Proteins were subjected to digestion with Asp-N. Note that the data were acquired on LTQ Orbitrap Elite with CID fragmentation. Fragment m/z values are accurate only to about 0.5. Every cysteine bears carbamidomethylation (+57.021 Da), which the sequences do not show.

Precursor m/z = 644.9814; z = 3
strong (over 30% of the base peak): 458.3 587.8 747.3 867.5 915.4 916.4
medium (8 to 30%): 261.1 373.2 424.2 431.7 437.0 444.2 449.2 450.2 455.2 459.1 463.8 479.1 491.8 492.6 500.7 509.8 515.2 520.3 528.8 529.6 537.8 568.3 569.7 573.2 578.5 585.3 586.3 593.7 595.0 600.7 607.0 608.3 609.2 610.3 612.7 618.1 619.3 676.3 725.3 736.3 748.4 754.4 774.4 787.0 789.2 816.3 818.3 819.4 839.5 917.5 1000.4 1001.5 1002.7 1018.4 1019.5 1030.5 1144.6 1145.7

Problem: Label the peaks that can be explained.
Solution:
| m/z | ion |
|---|---|
| 373.2 | y3 |
| 444.2 | y4 |
| 573.2 | y5 |
| 747.3 | y7 |
| 818.3 | y8 |
| 915.4 | y9 |
| 458.3 | y9^2+ |
| 586.3 | b4 |
| 816.3 | b6 |
| 1018.4 | b8 |
| 509.8 | b8^2+ |
| 593.7 | b10^2+ |
| 1000.4 | b8-H2O |
| 736.3 | b13-H2O^2+ |
| 748.4 | y7 iso1 |
| 819.4 | y8 iso1 |
| 916.4 | y9 iso1 |
| 1001.5 | b8-H2O iso1 |
| 1019.5 | b8 iso1 |

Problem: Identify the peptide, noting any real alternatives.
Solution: DKRWTETTPASSEAPEK (99%)

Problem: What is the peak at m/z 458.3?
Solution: The ion y9^2+ gives the peak at m/z 458.3; it corresponds to the last 9 residues (PASSEAPEK), charge 2+.

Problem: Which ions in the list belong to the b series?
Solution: b4, b6, b8 and b10.